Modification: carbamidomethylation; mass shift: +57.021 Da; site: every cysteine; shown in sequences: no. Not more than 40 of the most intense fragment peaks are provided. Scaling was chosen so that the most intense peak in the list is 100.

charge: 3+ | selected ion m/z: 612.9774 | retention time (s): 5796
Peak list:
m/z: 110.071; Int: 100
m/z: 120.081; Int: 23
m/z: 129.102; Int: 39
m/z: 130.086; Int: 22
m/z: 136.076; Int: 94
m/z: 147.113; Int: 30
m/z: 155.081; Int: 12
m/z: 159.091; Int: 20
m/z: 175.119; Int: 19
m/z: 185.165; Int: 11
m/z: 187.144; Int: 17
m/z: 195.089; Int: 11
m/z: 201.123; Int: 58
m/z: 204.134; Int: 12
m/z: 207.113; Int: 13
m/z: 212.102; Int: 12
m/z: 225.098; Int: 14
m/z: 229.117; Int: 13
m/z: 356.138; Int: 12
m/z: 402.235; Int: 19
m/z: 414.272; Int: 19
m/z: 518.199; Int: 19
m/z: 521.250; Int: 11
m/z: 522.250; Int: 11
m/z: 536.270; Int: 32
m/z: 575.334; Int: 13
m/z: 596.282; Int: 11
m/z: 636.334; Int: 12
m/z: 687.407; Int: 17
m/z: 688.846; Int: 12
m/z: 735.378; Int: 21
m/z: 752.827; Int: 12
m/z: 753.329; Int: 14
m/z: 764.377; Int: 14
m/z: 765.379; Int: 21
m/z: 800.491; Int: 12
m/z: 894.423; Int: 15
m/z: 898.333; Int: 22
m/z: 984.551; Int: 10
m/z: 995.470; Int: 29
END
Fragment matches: 147.113 y1 +K; 536.270 y4 +PYE; 225.098 b2 +SH; 356.138 b3 +M; 129.102 y1-H2O; 130.086 y1-NH3; 110.071 imm. H; 136.076 imm. Y
Assignment: SHMPGTYLTTVIPYEK - 90%
PTMs: none | Chemical formula: C84H129N19O25S | Calculated monoisotopic mass: 1835.9128 Da | Matched intensity: 39% | Cleavages seen: 4 of 15 | From protein: Fasciculation and elongation protein zeta-2 (Fez2, Q6TYB5) | Taxon: Mus musculus | Measured neutral mass: 1835.910 Da | Residues the ladder does not order: S1-H2, P4-I12, P13-E15

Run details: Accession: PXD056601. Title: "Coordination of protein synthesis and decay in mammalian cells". The material is from Mus musculus. Enzyme used for proteolysis: trypsin. Instrument = Orbitrap Exploris 480; fragmentation = HCD.